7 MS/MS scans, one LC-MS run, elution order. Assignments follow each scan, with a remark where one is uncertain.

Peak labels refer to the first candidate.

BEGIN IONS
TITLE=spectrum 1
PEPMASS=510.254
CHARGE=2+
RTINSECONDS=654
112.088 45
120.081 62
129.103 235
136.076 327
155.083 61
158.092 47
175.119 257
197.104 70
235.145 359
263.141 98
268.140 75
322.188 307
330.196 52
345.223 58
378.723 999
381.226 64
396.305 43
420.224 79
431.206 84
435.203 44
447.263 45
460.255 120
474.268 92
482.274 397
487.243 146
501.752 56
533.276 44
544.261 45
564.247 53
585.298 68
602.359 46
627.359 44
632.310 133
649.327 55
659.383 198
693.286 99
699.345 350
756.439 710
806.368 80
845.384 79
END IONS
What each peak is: 175.119: y1 +R, 435.203: y3 +ME, 564.247: y4 +E, 693.286: y5 +E, 806.368: y6 +I, 585.298: b5, 845.384: b7 +ME, 158.092: y1-17, 197.104: b2-17, 112.088: immonium R-17
Candidates:
#1 GRIEEMER | 90%
Measured neutral mass: 1018.493 Da
Another precursor seems to contribute: VYPGKEGIR/2 at m/z 509.79, with 263.141: b2, 345.223: y3, 474.268: y4, 659.383: y6, 756.439: y7

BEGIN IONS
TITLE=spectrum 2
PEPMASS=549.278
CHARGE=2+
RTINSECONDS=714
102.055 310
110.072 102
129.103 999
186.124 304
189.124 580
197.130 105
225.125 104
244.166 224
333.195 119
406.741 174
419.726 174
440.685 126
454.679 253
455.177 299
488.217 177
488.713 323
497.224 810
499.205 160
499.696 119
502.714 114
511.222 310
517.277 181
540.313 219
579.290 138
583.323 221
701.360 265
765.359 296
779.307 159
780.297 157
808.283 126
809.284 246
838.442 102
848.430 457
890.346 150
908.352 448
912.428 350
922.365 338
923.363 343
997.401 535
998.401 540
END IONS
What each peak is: 579.290: y5, 765.359: y7 +GE, 912.428: y8 +F, 186.124: b2 +GK, 333.195: b3 +F, 701.360: y7-64, 848.430: y8-64, 517.277: prec-64^2+, 102.055: immonium E
Candidates:
#1 GKFGEGSIM(ox)R | 90%
Measured neutral mass: 1096.541 Da

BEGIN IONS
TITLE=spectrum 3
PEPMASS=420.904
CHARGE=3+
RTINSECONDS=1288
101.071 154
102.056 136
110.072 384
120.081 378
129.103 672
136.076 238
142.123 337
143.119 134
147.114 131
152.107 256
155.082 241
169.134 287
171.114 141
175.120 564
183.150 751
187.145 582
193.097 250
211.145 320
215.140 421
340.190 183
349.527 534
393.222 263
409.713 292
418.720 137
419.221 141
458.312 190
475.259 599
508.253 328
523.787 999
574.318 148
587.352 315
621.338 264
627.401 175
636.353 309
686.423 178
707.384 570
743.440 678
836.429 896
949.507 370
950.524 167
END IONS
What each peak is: 175.120: y1 +R, 393.222: y3 +FA, 508.253: y4 +D, 636.353: y5 +K, 707.384: y6 +A, 836.429: y7 +E, 418.720: y7^2+, 949.507: y8 +L, 475.259: y8^2+, 523.787: y9^2+ +P, 349.527: y9^3+, 574.318: y10^2+ +T, 215.140: b2 +LT, 409.713: y7-18^2+, 187.145: a2, 183.150: internal-PL-28, 211.145: internal-PL, 340.190: internal-PLE, 102.056: immonium E, 120.081: immonium F, 419.221: y7^2+ isotope
Candidates:
#1 LTPLEAKDFAR | 99%
Measured neutral mass: 1259.690 Da

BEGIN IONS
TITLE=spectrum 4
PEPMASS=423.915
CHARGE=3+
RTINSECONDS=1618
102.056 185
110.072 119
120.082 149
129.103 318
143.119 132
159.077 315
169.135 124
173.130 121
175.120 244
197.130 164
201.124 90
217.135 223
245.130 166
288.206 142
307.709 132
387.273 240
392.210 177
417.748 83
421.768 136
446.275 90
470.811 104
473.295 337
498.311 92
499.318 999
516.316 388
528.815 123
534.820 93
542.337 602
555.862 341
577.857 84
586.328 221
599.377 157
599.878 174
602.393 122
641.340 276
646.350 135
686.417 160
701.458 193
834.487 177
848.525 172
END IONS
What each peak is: 175.120: y1 +R, 288.206: y2 +L, 387.273: y3 +V, 516.316: y4 +E, 686.417: y6 +GL, 542.337: y10^2+, 577.857: y11^2+ +A, 641.340: b7, 498.311: y4-18, 159.077: a2, 102.056: immonium E
Candidates:
#1 DAGRIAGLEVLR | 99%
Measured neutral mass: 1268.723 Da

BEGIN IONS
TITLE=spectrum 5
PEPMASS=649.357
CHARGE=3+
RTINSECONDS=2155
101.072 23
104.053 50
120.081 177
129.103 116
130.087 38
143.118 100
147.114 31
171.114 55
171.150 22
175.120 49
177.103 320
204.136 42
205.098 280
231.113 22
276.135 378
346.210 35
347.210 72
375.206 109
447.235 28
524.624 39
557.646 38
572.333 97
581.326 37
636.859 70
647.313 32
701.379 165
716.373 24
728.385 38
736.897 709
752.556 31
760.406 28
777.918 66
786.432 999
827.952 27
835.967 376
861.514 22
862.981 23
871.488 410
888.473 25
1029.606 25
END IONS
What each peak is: 175.120: y1 +R, 447.235: y4 +NSA, 647.313: y6 +AE, 572.333: y10^2+, 636.859: y11^2+ +E, 701.379: y12^2+ +E, 736.897: y13^2+ +A, 786.432: y14^2+ +V, 835.967: y15^2+ +V, 557.646: y15^3+, 871.488: y16^2+ +A, 581.326: y16^3+, 205.098: b2 +GF, 276.135: b3 +A, 375.206: b4 +V, 728.385: y13-17^2+, 777.918: y14-17^2+, 177.103: a2, 347.210: a4, 143.118: internal-AV-28, 171.114: internal-AV, 120.081: immonium F
Candidates:
#1 GFAVVAEEVRKLAENSAR | 99%
Measured neutral mass: 1945.049 Da

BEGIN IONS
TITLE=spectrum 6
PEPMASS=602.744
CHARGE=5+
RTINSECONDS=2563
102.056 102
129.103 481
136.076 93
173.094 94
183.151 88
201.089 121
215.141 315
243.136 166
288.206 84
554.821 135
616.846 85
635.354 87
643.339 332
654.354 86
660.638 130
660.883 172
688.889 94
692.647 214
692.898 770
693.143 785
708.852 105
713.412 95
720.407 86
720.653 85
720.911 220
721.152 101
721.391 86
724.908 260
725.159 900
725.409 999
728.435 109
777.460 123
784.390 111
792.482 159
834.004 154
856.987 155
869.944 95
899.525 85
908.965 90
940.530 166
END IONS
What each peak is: 288.206: y2 +LR, 777.460: y13^2+, 834.004: y14^2+ +L, 899.525: y15^2+ +M, 243.136: b2 +IE, 215.141: a2, 102.056: immonium E
Candidates:
#1 IEETNRVIEKMLQTINKVVKPEELR | 90%
Measured neutral mass: 3008.684 Da

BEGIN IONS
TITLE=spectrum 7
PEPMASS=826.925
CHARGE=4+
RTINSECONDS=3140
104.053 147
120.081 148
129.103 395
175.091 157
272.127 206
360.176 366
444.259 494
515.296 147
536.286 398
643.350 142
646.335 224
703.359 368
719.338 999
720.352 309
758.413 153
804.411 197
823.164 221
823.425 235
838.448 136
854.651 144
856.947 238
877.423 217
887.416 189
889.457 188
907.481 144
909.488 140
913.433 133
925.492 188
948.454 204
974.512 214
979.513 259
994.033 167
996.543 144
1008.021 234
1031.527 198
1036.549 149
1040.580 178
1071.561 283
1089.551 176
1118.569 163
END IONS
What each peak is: 719.338: y7, 360.176: y7^2+, 877.423: y9 +SA, 948.454: y10 +A, 646.335: y13^2+ +PFV, 272.127: b3 +AAE, 758.413: b7, 889.457: b8 +M, 1089.551: b10 +AE, 129.103: y1-18, 907.481: y18-18^2+, 104.053: immonium M, 120.081: immonium F
Candidates:
#1 AAELLM(ox)LMAEDLGVDTPKVPFVASAPEAMSGK | 50%
#2 AAELLMLM(ox)AEDLGVDTPKVPFVASAPEAMSGK | 5%
#3 anything else | 45%
Measured neutral mass: 3303.671 Da

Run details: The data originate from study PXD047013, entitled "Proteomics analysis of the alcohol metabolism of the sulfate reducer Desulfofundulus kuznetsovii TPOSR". Sample: Desulfofundulus sp. TPOSR. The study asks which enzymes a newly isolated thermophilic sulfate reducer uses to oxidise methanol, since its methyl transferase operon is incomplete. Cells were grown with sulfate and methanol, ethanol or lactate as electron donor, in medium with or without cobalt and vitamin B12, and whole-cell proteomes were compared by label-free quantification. The sample: strain: TPOSR (DSM 110707); genome: GCF_011393055.1; material: cells; treatment: lactate (20 mM) as electron donor; time: mid-exponential phase. Protein cleavage by trypsin. Instrument: Orbitrap Exploris 480, HCD.